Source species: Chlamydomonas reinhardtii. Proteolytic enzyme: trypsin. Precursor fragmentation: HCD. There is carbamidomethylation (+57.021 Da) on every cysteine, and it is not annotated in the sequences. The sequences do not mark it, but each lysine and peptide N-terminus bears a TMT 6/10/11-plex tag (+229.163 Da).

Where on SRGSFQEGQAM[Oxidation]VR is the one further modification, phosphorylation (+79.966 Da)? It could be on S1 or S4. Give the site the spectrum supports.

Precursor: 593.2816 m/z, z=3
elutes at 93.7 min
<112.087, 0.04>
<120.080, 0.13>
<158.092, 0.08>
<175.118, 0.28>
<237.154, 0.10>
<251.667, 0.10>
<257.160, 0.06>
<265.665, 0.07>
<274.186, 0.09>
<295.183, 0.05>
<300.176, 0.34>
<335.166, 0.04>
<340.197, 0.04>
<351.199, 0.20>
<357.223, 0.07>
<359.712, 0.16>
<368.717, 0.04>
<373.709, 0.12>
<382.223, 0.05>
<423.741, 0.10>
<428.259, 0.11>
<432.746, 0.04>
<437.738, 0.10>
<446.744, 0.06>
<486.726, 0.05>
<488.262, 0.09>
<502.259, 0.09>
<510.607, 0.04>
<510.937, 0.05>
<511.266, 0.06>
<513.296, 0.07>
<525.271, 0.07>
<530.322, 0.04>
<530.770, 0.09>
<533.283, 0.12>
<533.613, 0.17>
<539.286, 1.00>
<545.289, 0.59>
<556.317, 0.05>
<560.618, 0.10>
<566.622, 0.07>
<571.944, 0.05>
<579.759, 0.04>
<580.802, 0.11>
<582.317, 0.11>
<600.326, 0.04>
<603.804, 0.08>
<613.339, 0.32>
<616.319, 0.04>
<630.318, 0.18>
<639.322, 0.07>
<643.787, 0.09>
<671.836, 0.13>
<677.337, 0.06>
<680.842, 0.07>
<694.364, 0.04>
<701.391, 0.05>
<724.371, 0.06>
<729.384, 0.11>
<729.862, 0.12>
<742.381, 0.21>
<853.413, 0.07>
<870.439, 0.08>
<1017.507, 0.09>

The peptide is SRGS[Phospho]FQEGQAM[Oxidation]VR; the site is S4. Localization to S4 is in line with b2++ at 237.154, b3++ at 265.665 and b3 at 530.322; localization to S1 is not.

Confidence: near certain
Peak annotations:
- imm R-NH3, 112.087
- imm F, 120.080
- y1-NH3, 158.092
- y1, 175.118
- b2++, 237.154
- y2-NH3, 257.160
- b3++, 265.665
- y2, 274.186
- b4-H3PO4++, 300.176
- y3-CH4SO, 357.223
- b5-H3PO4++, 373.709
- y4-CH4SO, 428.259
- b6-H3PO4++, 437.738
- b6++, 486.726
- b7-H3PO4++, 502.259
- b3-NH3, 513.296
- b3, 530.322
- b8-H3PO4++, 530.770
- y5-CH4SO, 556.317
- prec-H3PO4+++, 560.618
- prec-CH4SO+++, 571.944
- b8++, 579.759
- y6-CH4SO, 613.339
- b10-H3PO4++, 630.318
- b9++, 643.787
- y6, 677.337
- y7-CH4SO, 742.381
- y8-CH4SO, 870.439
- y9-CH4SO, 1017.507